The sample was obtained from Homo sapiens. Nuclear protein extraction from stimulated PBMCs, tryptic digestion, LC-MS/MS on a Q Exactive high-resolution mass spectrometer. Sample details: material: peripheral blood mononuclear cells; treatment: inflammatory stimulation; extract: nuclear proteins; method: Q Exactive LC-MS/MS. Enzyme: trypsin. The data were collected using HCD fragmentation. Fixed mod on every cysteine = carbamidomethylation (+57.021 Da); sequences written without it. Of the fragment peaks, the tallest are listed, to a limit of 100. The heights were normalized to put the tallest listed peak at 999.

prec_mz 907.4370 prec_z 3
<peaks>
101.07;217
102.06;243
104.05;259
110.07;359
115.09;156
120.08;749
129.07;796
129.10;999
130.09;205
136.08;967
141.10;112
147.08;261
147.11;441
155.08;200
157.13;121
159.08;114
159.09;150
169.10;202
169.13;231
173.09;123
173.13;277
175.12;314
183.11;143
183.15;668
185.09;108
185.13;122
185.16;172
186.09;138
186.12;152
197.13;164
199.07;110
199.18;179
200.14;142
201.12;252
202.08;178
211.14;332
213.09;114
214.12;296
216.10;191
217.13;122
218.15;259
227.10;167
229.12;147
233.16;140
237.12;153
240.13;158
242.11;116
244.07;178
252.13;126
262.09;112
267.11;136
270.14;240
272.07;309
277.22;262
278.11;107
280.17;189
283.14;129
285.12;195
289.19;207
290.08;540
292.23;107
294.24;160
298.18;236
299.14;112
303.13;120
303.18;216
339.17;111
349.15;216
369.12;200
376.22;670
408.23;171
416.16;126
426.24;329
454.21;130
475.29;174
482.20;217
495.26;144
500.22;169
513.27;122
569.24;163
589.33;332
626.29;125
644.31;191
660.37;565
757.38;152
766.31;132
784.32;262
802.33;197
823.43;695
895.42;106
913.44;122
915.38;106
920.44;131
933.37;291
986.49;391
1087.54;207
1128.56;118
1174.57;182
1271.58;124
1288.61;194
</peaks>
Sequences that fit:
1) ECPLSQSMISSIVNSTYYANVSAAK, firm, 99%
Modifications: only the fixed ones | Precursor mass error: +2.1 ppm | Matched intensity: 51% | Backbone bonds with an ion: 16 of 24 | Protein: DNA-binding protein SATB1 (SATB1, Q01826) | Location: 208-232 | Organism: Homo sapiens | Observed mass: 2719.289 Da | Order taken from the database: E1-C2, P3-L4, S5-S7, I9-V13
Ions assigned: 101.07 [Imm-Q]; 102.06 [a1]; 104.05 [Imm-M]; 129.10 [y1-H2O]; 130.09 [y1-NH3]; 136.08 [Imm-Y]; 147.11 [y1]; 200.14 [y2-H2O]; 201.12 [y2-NH3]; 218.15 [y2]; 262.09 [a2]; 272.07 [b2-H2O]; 280.17 [internal PLS-H2O]; 285.12 [internal SQS-H2O]; 289.19 [y3]; 290.08 [b2]; 298.18 [internal PLS]; 303.13 [internal SQS]; 349.15 [internal YAN]; 369.12 [b3-H2O]; 376.22 [y4]; 426.24 [internal PLSQ]; 475.29 [y5]; 482.20 [b4-H2O]; 500.22 [b4]; 513.27 [internal PLSQS]; 569.24 [b5-H2O]; 589.33 [y6]; 644.31 [internal PLSQSM]; 660.37 [y7]; 784.32 [b7-H2O]; 802.33 [b7]; 823.43 [y8]; 915.38 [b8-H2O]; 933.37 [b8]; 986.49 [y9]; 1087.54 [y10]; 1174.57 [y11]; 1271.58 [y12-NH3]; 1288.61 [y12]